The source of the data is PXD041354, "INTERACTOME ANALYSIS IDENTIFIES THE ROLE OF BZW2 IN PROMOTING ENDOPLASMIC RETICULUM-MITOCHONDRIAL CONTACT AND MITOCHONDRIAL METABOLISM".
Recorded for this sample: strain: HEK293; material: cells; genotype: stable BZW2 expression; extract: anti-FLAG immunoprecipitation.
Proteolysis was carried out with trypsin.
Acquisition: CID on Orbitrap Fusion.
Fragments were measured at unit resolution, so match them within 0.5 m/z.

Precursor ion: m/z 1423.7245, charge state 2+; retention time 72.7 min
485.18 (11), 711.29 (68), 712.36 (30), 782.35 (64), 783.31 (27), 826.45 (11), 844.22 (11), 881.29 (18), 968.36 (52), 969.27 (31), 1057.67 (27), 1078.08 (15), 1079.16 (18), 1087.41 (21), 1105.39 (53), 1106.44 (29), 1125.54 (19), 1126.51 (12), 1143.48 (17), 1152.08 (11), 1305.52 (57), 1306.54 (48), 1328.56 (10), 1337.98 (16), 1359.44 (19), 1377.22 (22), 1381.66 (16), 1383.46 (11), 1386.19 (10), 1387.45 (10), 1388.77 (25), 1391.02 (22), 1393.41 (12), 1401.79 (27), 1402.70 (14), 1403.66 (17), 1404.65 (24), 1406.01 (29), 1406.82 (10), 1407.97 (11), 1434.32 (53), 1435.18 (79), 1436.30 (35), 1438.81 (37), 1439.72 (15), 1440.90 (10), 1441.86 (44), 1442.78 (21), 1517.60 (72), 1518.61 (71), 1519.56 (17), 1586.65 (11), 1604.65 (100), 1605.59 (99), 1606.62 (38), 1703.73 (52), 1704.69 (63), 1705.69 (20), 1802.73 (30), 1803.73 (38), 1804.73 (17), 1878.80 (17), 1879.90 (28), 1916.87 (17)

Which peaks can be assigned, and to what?
y4 (485.18), y6 (711.29), y6 isotope (712.36), y7 (782.35), y7 isotope (783.31), b9-H2O (826.45), b9 (844.22), y8 (881.29), y9 (968.36), y9 isotope (969.27), y21-H2O++ (1078.08), y10-H2O (1087.41), y10 (1105.39), y10 isotope (1106.44), b12-H2O (1125.54), b12-H2O isotope (1126.51), b12 (1143.48), y12 (1305.52), y12 isotope (1306.54), y26-H2O++ (1328.56), y14 (1517.60), y14 isotope (1518.61), y15-H2O (1586.65), y15 (1604.65), y15 isotope (1605.59), y16 (1703.73), y16 isotope (1704.69), y17 (1802.73), y17 isotope (1803.73), b19 (1878.80)

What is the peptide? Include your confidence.
TATSLAEGLSLVVSPDSIHSVAPENEGR(+10) (prob. 99%)

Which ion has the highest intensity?
The ion y15 accounts for m/z 1604.65: the last 15 residues (SPDSIHSVAPENEGR), charge 1+.